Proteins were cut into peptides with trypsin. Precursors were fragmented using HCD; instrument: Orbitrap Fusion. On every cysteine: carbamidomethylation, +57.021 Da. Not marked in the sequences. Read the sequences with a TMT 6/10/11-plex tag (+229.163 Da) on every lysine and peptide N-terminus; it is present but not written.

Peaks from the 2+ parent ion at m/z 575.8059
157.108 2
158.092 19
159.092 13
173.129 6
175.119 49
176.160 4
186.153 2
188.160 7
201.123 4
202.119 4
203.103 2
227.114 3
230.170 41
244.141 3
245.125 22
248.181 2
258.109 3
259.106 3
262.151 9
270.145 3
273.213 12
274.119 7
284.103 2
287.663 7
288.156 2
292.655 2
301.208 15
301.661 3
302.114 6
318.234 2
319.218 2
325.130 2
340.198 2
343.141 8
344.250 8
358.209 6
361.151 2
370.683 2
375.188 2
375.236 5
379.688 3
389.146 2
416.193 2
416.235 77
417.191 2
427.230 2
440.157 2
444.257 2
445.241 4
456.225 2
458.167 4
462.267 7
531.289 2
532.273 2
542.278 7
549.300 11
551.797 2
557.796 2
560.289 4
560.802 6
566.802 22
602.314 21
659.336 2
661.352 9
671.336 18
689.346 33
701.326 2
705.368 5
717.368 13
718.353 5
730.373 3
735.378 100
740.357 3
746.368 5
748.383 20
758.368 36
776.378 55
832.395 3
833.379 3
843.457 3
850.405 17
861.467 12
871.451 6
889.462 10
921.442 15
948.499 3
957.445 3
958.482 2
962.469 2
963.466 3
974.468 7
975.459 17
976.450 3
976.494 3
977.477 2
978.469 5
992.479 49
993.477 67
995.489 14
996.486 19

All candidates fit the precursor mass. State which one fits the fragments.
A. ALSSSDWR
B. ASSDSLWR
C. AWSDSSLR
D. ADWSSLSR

D
Matched b and y ions: 4 for A, 4 for B, 8 for C and 14 for D.

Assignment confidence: firm
Ion assignments: y1 at 175.119, y2 at 262.151, y3 at 375.236, y4 at 462.267, y5 at 549.300, y6 at 735.378, y7 at 850.405, b1 at 301.208, b2 at 416.235, b3 at 602.314, b4 at 689.346, b5 at 776.378, b6 at 889.462, b7 at 976.494, y1-H2O at 157.108, y1-NH3 at 158.092, y2-H2O at 244.141, y2-NH3 at 245.125, y3-NH3 at 358.209, y4-H2O at 444.257, y4-NH3 at 445.241, y5-H2O at 531.289, y5-NH3 at 532.273, y6-H2O at 717.368, y6-NH3 at 718.353, y7-H2O at 832.395, y7-NH3 at 833.379, y7-NH3²⁺ at 417.191, b4-H2O at 671.336, b5-H2O at 758.368, b6-H2O at 871.451, b7-H2O at 958.482, a1 at 273.213, a4 at 661.352, a5 at 748.383, a6 at 861.467, a7 at 948.499, prec-H2O²⁺ at 566.802, internal-SL-CO at 173.129, internal-SL at 201.123, internal-SSL-H2O at 270.145, internal-WS at 274.119, internal-SSL at 288.156, internal-DW at 302.114, internal-WSS-H2O at 343.141, internal-WSS at 361.151, internal-SSLS at 375.188, internal-DWS at 389.146, Imm-W at 159.092, intact tag at 230.170